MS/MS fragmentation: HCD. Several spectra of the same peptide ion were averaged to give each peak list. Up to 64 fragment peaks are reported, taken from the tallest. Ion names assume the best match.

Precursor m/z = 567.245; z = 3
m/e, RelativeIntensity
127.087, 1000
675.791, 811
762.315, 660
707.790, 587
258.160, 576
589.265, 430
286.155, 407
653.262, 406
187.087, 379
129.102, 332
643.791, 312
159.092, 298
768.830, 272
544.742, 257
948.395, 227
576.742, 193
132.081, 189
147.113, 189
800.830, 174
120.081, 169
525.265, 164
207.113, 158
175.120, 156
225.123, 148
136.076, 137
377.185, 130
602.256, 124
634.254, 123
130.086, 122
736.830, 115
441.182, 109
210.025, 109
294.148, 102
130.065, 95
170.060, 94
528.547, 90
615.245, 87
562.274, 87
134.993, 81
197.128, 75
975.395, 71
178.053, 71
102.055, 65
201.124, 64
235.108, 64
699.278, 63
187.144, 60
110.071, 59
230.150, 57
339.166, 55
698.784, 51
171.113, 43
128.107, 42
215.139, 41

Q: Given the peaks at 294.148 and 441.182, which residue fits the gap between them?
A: The spacing of 147.034 matches methionine (M) with oxidation, whose residue mass is 147.035.

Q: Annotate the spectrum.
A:
m/z 675.791: y11-CH4SO++
m/z 707.790: y11++
m/z 258.160: a2
m/z 589.265: y5-CH4SO
m/z 286.155: b2
m/z 653.262: y5
m/z 129.102: y1-H2O
m/z 159.092: immonium W
m/z 768.830: y12-CH4SO++
m/z 544.742: y9-CH4SO++
m/z 576.742: y9++
m/z 147.113: y1
m/z 800.830: y12++
m/z 120.081: immonium F
m/z 377.185: y3-CH4SO
m/z 602.256: y10-CH4SO++
m/z 634.254: y10++
m/z 130.086: y1-NH3
m/z 441.182: y3
m/z 294.148: y2
m/z 699.278: y11-NH3++
m/z 230.150: y2-CH4SO
m/z 698.784: y11-H2O++

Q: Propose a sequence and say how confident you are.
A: VWFDNRNDPDM(ox)M(ox)K, 99%